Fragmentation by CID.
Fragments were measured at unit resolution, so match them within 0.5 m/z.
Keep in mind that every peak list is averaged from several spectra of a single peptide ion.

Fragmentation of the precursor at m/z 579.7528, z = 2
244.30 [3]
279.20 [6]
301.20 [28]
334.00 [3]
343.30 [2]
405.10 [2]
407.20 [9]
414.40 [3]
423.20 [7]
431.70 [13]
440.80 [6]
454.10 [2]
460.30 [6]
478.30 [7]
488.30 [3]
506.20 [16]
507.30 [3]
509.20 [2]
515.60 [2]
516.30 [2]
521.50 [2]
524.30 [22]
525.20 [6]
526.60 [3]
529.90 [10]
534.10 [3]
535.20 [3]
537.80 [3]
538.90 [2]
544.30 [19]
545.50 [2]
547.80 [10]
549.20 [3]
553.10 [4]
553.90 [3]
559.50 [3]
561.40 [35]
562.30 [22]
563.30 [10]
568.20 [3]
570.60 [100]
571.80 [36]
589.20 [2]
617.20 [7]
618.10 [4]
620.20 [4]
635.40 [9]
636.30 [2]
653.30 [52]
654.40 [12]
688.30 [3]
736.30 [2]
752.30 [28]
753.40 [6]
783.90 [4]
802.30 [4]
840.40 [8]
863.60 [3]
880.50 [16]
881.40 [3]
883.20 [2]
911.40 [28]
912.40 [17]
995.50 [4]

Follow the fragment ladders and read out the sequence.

Precursor m/z 579.7528, charge 2+, neutral mass 1157.491 Da.

y ladder (C-terminus first), start = water + proton (19.018):
y? 423.20: +404.18 = a gap, not read here
y? 524.30: +101.10 = T
y? 653.30: +129.00 = E
y? 752.30: +99.00 = V
y? 880.50: +128.20 = K/Q
y? 995.50: +115.00 = D
What is left from the last y ion to MH+: 163.00 = Y

Take a proton (1.007) as the start and read the b series from the N-terminus:
b2 279.20: +278.19 = a mass that would fit D + Y, or F + M, or M + M(+15.99)
b3 407.20: +128.00 = K/Q
b4 506.20: +99.00 = V
b5 635.40: +129.20 = E
b6 736.30: +100.90 = T
From: last b ion; to: whole peptide (MH+ - H2O); difference: 404.19 = a gap, not read here

Partial sequence: YD(K/Q)VET[404.18].

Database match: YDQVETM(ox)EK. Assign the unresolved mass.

404.18 = M(ox)EK (calculated 404.173)
Total: 1157.491 Da calculated, 1157.491 Da from the precursor.

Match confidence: very strong
Peaks accounted for:
y3	423.20
y4	524.30
y5	653.30
y6	752.30
y7	880.50
y7++	440.80
y8	995.50
b2	279.20
b3	407.20
b4	506.20
b5	635.40
b6	736.30
y7-H2O++	431.70
b4-H2O	488.30
b5-H2O	617.20
a4	478.30
parent-H2O++	570.60
y4 iso1	525.20
b5-H2O iso1	618.10
y5 iso1	654.40
y6 iso1	753.40
y7 iso1	881.40